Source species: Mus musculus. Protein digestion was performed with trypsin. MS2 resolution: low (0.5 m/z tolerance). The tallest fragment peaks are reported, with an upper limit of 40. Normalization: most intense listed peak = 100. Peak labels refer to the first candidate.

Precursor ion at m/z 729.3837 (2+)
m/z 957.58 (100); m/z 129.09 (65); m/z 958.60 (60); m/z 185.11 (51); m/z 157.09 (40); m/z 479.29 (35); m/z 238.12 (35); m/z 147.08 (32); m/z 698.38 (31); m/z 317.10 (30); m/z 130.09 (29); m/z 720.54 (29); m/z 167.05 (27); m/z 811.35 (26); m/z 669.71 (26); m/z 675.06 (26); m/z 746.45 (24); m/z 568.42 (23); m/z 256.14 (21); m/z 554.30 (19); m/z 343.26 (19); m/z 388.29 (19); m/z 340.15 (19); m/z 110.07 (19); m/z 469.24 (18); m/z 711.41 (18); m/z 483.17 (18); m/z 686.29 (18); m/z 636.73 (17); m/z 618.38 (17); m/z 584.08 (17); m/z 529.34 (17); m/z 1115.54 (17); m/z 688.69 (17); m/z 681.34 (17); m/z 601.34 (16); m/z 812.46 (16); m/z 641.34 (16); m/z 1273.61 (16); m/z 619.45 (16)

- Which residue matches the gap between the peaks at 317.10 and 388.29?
  Here the gap is 71.19, a match for alanine (A) with its residue mass of 71.04.

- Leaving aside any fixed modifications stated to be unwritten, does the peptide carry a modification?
  No, there is none to report.

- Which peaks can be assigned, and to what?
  {"129.09": "y1-H2O", "147.08": "y1", "157.09": "a2", "167.05": "b2-H2O", "185.11": "b2", "238.12": "b3-H2O", "256.14": "b3", "317.10": "y3", "343.26": "b4", "388.29": "y4", "479.29": "y9²⁺", "483.17": "b6-H2O", "601.34": "y6-NH3", "618.38": "y6", "681.34": "y14²⁺", "720.54": "p-H2O²⁺", "746.45": "y7", "957.58": "y9", "958.60": "y9+i", "1115.54": "y11", "1273.61": "y13"}

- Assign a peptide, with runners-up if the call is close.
  PSASGTPNKETAGLK, probability 99%